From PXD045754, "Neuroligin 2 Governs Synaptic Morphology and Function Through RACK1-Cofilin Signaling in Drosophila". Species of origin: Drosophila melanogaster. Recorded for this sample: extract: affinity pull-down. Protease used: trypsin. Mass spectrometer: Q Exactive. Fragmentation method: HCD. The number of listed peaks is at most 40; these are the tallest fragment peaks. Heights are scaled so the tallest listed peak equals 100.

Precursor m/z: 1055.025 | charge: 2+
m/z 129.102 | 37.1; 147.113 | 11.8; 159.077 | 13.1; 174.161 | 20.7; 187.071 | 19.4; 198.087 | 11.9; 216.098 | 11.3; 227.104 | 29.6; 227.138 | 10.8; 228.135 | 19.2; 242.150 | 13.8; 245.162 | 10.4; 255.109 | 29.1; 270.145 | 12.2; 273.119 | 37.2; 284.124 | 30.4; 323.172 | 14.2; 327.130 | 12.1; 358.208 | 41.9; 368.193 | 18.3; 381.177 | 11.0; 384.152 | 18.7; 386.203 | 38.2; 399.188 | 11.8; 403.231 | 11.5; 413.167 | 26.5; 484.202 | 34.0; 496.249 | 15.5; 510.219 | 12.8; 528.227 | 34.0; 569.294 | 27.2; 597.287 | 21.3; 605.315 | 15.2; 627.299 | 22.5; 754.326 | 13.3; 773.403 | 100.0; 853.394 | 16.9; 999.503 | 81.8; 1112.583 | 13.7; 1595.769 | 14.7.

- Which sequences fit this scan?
  SAGGLQPGEEALPEPATEEVK
Confidence: 99%

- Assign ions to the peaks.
  * 129.102 = y1-18
* 147.113 = y1
* 159.077 = b2
* 187.071 = int. GE
* 198.087 = b3-18
* 216.098 = b3
* 227.104 = int. PE
* 228.135 = int. GGL
* 242.150 = int. LQ
* 255.109 = b4-18
* 270.145 = int. PAT
* 273.119 = b4
* 284.124 = int. PGE
* 358.208 = a5
* 368.193 = b5-18
* 386.203 = b5
* 399.188 = int. EPAT
* 413.167 = int. PGEE
* 484.202 = int. PGEEA
* 496.249 = b6-18
* 528.227 = int. PATEE
* 597.287 = int. PGEEAL
* 605.315 = y5
* 627.299 = int. PATEEV
* 773.403 = y7
* 999.503 = y9
* 1112.583 = y10
* 1595.769 = y15

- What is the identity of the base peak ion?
  m/z 773.403 is identified as y7, representing the last 7 residues (PATEEVK), charge 1+.

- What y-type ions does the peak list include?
  y1, y5, y7, y9, y10 and y15.

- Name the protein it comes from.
  Ubiquitin carboxyl-terminal hydrolase (Usp5, Q9VZU7), residues 606 to 626.